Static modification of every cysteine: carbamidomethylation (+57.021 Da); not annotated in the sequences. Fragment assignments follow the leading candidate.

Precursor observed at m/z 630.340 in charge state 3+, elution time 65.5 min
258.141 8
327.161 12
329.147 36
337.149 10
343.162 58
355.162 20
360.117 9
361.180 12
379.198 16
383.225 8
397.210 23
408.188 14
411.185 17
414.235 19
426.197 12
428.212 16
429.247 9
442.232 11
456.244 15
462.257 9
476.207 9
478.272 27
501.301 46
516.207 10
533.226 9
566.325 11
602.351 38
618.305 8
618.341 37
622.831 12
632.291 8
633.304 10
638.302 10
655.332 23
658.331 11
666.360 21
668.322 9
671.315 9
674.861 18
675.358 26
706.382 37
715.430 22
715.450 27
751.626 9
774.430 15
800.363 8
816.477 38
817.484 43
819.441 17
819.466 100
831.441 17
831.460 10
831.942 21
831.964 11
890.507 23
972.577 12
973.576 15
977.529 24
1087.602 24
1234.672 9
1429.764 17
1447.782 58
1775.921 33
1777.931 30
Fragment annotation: 329.147: NDV internal | 343.162: b3 | 414.235: a4 | 428.212: NDVV internal | 442.232: b4 | 456.244: TPEK internal | 478.272: y9-NH3^2 | 501.301: y4 | 602.351: y5 | 674.861: y12^2 | 675.358: y12^2 M+1 | 715.430: y6 | 816.477: y7 | 831.441: y15^2 | 831.942: y15^2 M+1 | 972.577: y9 | 1087.602: y10 | 1234.672: y11 | 1429.764: y13-H2O | 1447.782: y13 | 1775.921: y16
Call: LNDVVNFDGVTLTPEKK (confidence 99%)
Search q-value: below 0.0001
Source protein: Ribosomal large subunit pseudouridine synthase B (SAMN05444388_101561, A0A1M5GUI8)
Organism: Flavobacterium johnsoniae
Neutral mass: 1887.998 Da

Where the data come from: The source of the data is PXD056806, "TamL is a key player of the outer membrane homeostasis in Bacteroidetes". The sample analysed here came from Flavobacterium johnsoniae. The sample: medium: CYE medium. The peptides come from proteins digested with trypsin. Spectra were acquired on timsTOF Pro.